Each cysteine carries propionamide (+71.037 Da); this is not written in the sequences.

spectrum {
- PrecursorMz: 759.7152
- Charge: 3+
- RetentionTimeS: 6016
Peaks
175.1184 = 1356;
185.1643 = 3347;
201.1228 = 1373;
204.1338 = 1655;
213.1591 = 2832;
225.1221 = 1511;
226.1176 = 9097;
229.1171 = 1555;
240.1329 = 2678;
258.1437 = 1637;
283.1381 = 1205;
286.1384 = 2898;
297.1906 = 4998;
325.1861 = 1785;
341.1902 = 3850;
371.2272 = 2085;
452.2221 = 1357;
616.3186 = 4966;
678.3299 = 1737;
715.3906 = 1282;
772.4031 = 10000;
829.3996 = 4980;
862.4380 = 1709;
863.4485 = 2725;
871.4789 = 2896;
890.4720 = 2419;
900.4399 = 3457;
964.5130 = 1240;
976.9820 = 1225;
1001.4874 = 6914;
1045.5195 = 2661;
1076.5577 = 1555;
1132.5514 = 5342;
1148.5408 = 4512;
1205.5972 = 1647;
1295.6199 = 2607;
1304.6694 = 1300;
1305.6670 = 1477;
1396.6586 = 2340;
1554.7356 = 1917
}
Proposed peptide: GPAVGIDLGTTYSCVGVFQHGK
P(correct): 0.99
Modifications: only the fixed ones | Chemical formula: C101H157N27O31S | Monoisotopic mass: 2276.1260 Da | Explained intensity: 58% | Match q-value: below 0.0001 | From protein: Heat shock cognate 71 kDa protein (HSPA8, P11142) | Protein positions: 4-25
Fragment matches: 204.13 (y2); 341.19 (y3); 616.32 (y5); 715.39 (y6); 772.40 (y7); 871.48 (y8); 1045.52 (y9); 1132.55 (y10); 1295.62 (y11); 1396.66 (y12); 1554.74 (y14); 976.98 (y18++); 226.12 (b3); 325.19 (b4); 452.22 (y4-NH3); 863.45 (b10-H2O); 964.51 (b11-H2O); 297.19 (a4); 201.12 (internal ID-CO); 229.12 (internal ID); 286.14 (internal GID)

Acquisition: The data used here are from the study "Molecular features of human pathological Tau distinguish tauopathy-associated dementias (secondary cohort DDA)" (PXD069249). The analysed material came from Homo sapiens. Sample details: material: brain tissue, Brodmann area 39; extract: sarkosyl-insoluble fraction; clinical group: corticobasal degeneration. The peptides come from proteins digested with trypsin. MS/MS on Q Exactive HF, fragmentation by HCD.